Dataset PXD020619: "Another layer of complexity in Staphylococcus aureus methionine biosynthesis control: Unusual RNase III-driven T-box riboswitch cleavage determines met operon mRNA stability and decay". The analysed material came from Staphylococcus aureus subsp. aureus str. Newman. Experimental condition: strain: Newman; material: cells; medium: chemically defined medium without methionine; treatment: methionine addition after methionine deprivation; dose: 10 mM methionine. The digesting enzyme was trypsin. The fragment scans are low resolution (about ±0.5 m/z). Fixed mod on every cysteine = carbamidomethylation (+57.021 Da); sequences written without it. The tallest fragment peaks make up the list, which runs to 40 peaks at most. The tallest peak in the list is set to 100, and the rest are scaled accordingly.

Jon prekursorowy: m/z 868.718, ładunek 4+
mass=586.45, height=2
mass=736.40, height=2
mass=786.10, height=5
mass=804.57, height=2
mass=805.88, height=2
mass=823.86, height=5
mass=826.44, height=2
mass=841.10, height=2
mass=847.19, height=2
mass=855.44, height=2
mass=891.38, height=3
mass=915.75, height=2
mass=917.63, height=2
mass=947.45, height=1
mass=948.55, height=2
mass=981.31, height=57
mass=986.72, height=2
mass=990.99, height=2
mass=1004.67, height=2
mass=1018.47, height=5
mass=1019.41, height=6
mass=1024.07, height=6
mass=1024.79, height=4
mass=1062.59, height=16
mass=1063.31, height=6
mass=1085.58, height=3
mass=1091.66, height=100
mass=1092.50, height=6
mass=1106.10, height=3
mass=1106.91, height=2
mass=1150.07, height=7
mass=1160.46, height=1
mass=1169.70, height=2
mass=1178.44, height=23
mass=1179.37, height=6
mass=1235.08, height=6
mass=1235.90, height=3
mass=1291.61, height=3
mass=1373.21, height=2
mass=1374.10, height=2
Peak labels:
* 1019.41 = y18^2
* 1106.10 = y20^2
* 1178.44 = y22^2
* 915.75 = y25^3
* 981.31 = y27^3
* 1024.07 = y28^3
* 1091.66 = y30^3
* 891.38 = b8
* 1062.59 = y19^2 or y29^3
Candidates:
- SLSDEPVYILGSSSGSIVAMHVLK[Label:13C(6)15N(2)]DYPEVVK[Label:13C(6)15N(2)]K[Label:13C(6)15N(2)]	very high, 99%
Elemental formula: C137[13C]18H251N31[15N]6O49S
Theoretical neutral mass: 3470.8433 Da
Intensity explained: 70%
Neutral mass: 3470.843 Da